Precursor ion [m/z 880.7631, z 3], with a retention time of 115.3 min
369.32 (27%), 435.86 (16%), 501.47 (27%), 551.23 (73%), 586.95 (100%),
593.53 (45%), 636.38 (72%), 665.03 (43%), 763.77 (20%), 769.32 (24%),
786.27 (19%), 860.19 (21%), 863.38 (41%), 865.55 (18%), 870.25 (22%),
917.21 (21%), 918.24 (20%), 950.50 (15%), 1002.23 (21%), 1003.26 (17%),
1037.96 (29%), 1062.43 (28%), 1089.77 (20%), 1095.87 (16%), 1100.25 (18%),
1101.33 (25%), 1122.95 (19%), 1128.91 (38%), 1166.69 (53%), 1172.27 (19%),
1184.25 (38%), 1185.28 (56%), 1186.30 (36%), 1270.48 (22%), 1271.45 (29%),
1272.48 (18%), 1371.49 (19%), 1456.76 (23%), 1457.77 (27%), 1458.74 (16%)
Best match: (tmt)-QNPSDVMVAVGEPAVMEC(cam)QPPR
How sure: fairly high
Modifications: a TMT 6/10/11-plex tag on the N-terminus and carbamidomethylation on C18 | Elemental formula: C108[13C]4H183N30[15N]O36S3 | Calculated monoisotopic mass: 2639.2709 Da | Mass error: -1.3 ppm | Intensity explained: 19% | Protein match: Roundabout homolog 1 (ROBO1, Q9Y6N7) | Location: 174-195 | Measured neutral mass: 2639.267 Da | Residues whose order the peaks leave open: Q1-V6, M7-V8, A9-V10, G11-E12, P13-V15, E17-P20, P21-R22
Peak assignments:
- b20(2+), 1185.28
- y10, 1184.25
- b12, 1456.76
- b10, 1270.48
- b6, 870.25
- y7, 917.21
- y6, 786.27
- b8, 1100.25
- b6(2+), 435.86

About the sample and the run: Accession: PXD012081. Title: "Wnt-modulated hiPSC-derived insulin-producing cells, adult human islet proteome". The sample analysed here came from Homo sapiens. Conditions of this sample: run type: fraction series; material: hiPSC-derived pancreatic endocrine cells and adult pancreatic islets (mixed in TMT pool); extract: basic pH reversed-phase peptide fraction. Proteins were subjected to digestion with trypsin. Data were collected with CID fragmentation on Orbitrap Fusion. Expect fragment mass errors of up to 0.5 m/z.